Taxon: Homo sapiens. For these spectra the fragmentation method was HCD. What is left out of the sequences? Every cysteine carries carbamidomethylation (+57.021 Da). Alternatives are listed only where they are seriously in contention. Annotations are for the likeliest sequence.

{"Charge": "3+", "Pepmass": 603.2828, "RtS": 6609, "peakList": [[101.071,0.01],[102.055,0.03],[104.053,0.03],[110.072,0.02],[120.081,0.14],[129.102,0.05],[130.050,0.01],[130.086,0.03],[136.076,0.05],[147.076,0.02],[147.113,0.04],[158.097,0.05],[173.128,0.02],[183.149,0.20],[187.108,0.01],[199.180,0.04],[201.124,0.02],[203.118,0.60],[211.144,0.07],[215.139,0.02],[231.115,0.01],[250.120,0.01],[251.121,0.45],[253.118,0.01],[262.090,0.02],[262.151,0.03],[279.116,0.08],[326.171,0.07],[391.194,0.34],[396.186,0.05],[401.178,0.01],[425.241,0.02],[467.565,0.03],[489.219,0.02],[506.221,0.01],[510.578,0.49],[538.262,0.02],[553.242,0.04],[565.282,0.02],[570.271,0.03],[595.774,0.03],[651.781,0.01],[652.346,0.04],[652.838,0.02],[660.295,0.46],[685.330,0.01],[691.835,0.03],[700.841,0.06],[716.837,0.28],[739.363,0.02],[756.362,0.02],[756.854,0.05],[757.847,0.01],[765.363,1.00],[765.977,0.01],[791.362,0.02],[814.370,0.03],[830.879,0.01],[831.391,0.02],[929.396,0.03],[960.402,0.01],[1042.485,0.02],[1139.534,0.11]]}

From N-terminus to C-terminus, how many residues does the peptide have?
It contains 15 residues.

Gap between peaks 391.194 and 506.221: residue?
They sit 115.027 apart, and that matches aspartate (D) (residue mass 115.027).

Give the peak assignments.
* 765.363 = y13²⁺
* 510.578 = y13³⁺
* 660.295 = y11²⁺
* 251.121 = a2
* 391.194 = y3
* 716.837 = y12²⁺
* 183.149 = internal PL-CO
* 120.081 = imm(F)
* 279.116 = b2
* 211.144 = internal PL
* 326.171 = internal PLD
* 396.186 = y6²⁺
* 756.854 = y13-NH3²⁺
* 553.242 = y9²⁺
* 102.055 = imm(E)
* 104.053 = imm(M)
* 756.362 = y13-H2O²⁺
* 791.362 = y6
* 489.219 = y8²⁺
* 425.241 = internal PLDV
* 101.071 = imm(Q)
* 506.221 = y4
* 651.781 = y11-NH3²⁺
* 130.050 = y1-H2O
* 401.178 = internal DRE
* 960.402 = y8-NH3

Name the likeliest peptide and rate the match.
FMPLDVQADREDSRE, secure